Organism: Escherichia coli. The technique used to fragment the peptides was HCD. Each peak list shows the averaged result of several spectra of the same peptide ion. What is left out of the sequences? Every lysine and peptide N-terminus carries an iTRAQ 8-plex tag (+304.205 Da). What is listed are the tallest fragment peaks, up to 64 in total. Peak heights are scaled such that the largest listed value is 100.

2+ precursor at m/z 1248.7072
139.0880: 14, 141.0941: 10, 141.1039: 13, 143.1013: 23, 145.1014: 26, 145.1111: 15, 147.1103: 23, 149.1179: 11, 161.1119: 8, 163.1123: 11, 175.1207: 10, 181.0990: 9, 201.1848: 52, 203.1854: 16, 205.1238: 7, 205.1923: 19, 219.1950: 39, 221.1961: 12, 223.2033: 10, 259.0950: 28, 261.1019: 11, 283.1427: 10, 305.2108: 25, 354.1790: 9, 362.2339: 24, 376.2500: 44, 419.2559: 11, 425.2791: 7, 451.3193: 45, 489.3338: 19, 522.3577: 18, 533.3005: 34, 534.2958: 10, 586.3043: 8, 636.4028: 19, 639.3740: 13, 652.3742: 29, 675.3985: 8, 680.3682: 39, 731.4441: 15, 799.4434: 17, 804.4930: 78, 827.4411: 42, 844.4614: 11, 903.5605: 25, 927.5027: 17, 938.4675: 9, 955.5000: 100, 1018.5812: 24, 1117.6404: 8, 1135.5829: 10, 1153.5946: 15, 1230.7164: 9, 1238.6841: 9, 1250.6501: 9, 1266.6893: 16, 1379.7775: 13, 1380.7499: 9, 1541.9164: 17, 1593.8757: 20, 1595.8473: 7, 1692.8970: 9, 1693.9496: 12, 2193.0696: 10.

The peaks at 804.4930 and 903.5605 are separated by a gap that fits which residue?
Gap: 99.0675 | Match: valine (V) | Residue mass: 99.0684

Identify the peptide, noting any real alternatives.
GGNFFQPTILVDVPANAK
Est. probability: 99%

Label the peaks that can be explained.
283.1427 -> int PAN, 305.2108 -> tag ion, 354.1790 -> int PANA, 362.2339 -> b1, 419.2559 -> b2, 425.2791 -> int PTIL, 451.3193 -> y1, 522.3577 -> y2, 533.3005 -> b3, 534.2958 -> b3 isotope, 636.4028 -> y3, 639.3740 -> int PTILVD, 652.3742 -> a4, 680.3682 -> b4, 799.4434 -> a5, 804.4930 -> y5, 827.4411 -> b5, 903.5605 -> y6, 927.5027 -> a6, 938.4675 -> b6-NH3, 955.5000 -> b6, 1018.5812 -> y7, 1117.6404 -> y8, 1135.5829 -> b8-H2O, 1153.5946 -> b8, 1230.7164 -> y9, 1238.6841 -> a9, 1266.6893 -> b9, 1379.7775 -> b10, 1541.9164 -> y12, 1593.8757 -> b12, 1692.8970 -> b13

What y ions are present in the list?
y1, y2, y3, y5, y6, y7, y8, y9 and y12.

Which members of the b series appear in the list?
b1, b2, b3, b4, b5, b6, b8, b9, b10, b12 and b13.

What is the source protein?
Succinate-semialdehyde dehydrogenase [NADP(+)] GabD (gabD, P25526), residues 364 to 381.

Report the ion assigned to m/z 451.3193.
The ion observed at m/z 451.3193 is y1. It represents the last residue (K), charge 1+.